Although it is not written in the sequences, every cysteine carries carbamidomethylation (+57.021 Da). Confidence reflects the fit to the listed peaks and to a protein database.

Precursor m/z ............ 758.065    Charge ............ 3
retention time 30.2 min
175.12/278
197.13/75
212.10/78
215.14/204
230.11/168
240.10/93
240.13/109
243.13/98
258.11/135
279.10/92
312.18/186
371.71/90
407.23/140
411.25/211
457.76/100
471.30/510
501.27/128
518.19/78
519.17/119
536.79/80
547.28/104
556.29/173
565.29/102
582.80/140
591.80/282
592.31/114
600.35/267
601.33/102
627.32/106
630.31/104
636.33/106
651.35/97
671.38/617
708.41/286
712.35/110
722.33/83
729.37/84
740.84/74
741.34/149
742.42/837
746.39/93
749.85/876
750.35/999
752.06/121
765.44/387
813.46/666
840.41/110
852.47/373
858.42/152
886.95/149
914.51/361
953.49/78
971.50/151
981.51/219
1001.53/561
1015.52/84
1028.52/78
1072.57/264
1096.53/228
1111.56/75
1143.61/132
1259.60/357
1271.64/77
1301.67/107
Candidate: EIEKTQEIGTAASTAAAEPAKR
Posterior probability: 0.99
Runners-up: none close
Modifications: none | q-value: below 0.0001 | Source protein: Uncharacterized protein (A0A7M7IMA8) | Position in protein: 297-318 | Neutral mass: 2271.173 Da | Order not fixed by the main ion series: E1-I2, E3-K4, T5-Q6, P19-K21
Annotation: y7 742.42; y8 813.46; y6 671.38; y10 1001.53; y4 471.30; y9 914.51; b11-H2O 2+ 591.80; y1 175.12; y5 600.35; y11 1072.57; a2 215.14; b10-H2O 2+ 556.29; int(TQ) 230.11; b7 858.42; b8 971.50; y18 2+ 886.95; y8 2+ 407.23; y12 1143.61; y10 2+ 501.27; p-H2O 3+ 752.06; b7-H2O 840.41; b6-NH3 712.35; y14 1301.67; b12 2+ 636.33; b12-H2O 2+ 627.32; b10 2+ 565.29; y9 2+ 457.76; b2 243.13; y14 2+ 651.35; y7 2+ 371.71; b6 729.37; y20 2+ 1015.52; y11 2+ 536.79; b9 1028.52; b8-H2O 953.49; int(TQ-H2O) 212.10; b12 1271.64; b10-H2O 1111.56
Probable second peptide in the scan: QEYDESGPSIVHR, 2+, precursor 758.85. Ions: b2 258.11; y2 312.18; y3 411.25; y6 708.41; y7 765.44; y8 852.47; y9 981.51; y10 1096.53; y11 1259.60

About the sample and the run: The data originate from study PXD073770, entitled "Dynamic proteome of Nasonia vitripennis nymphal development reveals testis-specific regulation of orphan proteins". The biological source of the sample is Nasonia vitripennis. The peptides come from proteins digested with trypsin. The peptides were measured on Q Exactive HF.